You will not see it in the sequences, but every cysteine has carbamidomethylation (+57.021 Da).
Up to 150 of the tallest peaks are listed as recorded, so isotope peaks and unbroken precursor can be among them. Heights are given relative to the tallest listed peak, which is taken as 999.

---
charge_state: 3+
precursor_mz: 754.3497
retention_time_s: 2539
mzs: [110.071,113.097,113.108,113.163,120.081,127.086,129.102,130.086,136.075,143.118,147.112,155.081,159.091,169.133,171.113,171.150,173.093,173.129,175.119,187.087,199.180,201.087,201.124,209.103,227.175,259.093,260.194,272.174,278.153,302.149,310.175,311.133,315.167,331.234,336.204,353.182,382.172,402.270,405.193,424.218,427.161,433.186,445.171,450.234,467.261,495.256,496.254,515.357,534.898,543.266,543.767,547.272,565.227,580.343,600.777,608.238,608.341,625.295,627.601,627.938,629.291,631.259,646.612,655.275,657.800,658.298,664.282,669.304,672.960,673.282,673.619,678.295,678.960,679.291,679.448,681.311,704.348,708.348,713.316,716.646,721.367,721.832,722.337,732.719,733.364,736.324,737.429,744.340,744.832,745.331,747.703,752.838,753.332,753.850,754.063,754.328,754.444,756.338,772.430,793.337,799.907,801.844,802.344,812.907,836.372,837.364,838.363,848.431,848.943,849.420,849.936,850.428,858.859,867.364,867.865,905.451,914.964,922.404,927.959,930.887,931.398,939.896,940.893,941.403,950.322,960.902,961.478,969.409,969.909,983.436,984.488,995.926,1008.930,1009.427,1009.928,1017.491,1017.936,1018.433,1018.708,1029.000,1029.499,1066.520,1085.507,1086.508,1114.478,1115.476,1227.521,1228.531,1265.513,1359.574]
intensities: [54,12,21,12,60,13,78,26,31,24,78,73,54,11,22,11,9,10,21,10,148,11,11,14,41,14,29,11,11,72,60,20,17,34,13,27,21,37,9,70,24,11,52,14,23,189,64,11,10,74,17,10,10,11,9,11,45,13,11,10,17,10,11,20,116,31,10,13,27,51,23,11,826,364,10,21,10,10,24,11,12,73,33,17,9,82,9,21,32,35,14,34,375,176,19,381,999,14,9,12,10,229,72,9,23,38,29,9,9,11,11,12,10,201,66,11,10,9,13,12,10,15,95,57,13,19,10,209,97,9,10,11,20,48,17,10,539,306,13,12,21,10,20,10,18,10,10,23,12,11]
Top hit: IIPGFMCQGGDFTRHN[Ammonia-loss]GTGGR
Conf.: 0.65
Neutral mass: 2260.027 Da
What each peak is: [(175.119, "y1"), (681.311, "y7"), (543.266, "y10(2+)"), (600.777, "y11(2+)"), (629.291, "y12(2+)"), (657.800, "y13(2+)"), (721.832, "y14(2+)"), (801.844, "y15(2+)"), (867.364, "y16(2+)"), (940.893, "y17(2+)"), (969.409, "y18(2+)"), (646.612, "y18(3+)"), (1017.936, "y19(2+)"), (678.960, "y19(3+)"), (227.175, "b2"), (664.282, "y7-NH3"), (713.316, "y14-NH3(2+)"), (793.337, "y15-NH3(2+)"), (858.859, "y16-NH3(2+)"), (960.902, "y18-NH3(2+)"), (1008.930, "y19-H2O(2+)"), (1009.427, "y19-NH3(2+)"), (199.180, "a2"), (127.086, "internal-PG-CO"), (155.081, "internal-PG"), (302.149, "internal-PGF"), (110.071, "Imm-H"), (120.081, "Imm-F"), (543.767, "y10(2+) M+1"), (658.298, "y13(2+) M+1"), (679.291, "y19(3+) M+1"), (722.337, "y14(2+) M+1"), (802.344, "y15(2+) M+1"), (867.865, "y16(2+) M+1"), (941.403, "y17(2+) M+1"), (969.909, "y18(2+) M+1"), (1009.928, "y19-NH3(2+) M+1"), (1018.433, "y19(2+) M+1")]

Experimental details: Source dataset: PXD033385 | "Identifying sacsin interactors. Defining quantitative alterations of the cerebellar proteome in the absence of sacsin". Organisms in this study: Homo sapiens and Mus musculus. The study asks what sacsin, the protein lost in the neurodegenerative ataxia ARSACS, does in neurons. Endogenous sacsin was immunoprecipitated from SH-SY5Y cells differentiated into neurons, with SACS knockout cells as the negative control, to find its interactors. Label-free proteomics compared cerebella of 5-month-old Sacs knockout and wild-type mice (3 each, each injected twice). Recorded for this sample: strain: C57BL/6; material: cerebellum; genotype: Sacs knockout; extract: whole tissue lysate (8 M urea); method: Orbitrap Exploris 480. The digest was prepared with trypsin. How were the ions fragmented? By HCD.